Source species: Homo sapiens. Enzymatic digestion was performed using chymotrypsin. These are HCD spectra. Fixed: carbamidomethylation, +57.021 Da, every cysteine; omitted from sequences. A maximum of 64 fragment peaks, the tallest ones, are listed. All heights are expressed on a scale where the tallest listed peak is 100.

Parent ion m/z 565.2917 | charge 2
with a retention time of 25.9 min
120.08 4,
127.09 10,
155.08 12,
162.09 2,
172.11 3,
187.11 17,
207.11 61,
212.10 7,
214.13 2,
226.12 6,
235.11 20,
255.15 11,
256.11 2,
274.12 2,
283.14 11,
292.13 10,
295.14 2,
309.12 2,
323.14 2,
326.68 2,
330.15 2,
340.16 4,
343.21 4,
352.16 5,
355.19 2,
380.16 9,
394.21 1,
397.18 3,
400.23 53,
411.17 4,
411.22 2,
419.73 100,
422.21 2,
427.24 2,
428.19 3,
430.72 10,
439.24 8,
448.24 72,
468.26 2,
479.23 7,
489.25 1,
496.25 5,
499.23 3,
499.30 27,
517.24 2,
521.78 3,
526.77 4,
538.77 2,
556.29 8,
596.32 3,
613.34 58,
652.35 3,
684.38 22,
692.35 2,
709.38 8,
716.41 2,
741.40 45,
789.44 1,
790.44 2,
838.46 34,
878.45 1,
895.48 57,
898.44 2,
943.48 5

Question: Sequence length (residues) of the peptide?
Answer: 12 residues in total.

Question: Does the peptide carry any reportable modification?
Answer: No, nothing to report.

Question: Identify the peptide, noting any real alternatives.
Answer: SFGPGANVGRPA
Certainty: 99%
Other possibilities: none

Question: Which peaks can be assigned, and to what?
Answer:
imm(F)	120.08
internal GP-CO	127.09
internal GP	155.08
y2	187.11
a2	207.11
internal GPG	212.10
internal GR	214.13
internal PGA	226.12
b2	235.11
b3-H2O	274.12
internal GPGA	283.14
b3	292.13
internal PGAN	340.16
y3	343.21
y4	400.23
y9-NH3++	411.22
y9++	419.73
internal NVGR	427.24
b5-H2O	428.19
y10++	448.24
a6	489.25
internal PGANVG	496.25
b6-H2O	499.23
y5	499.30
b6	517.24
y11++	521.78
precursor-H2O++	556.29
y6-NH3	596.32
y6	613.34
y7	684.38
y8	741.40
y9	838.46
y10-NH3	878.45
y10	895.48
b10	943.48

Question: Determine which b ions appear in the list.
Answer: b2, b3, b6 and b10.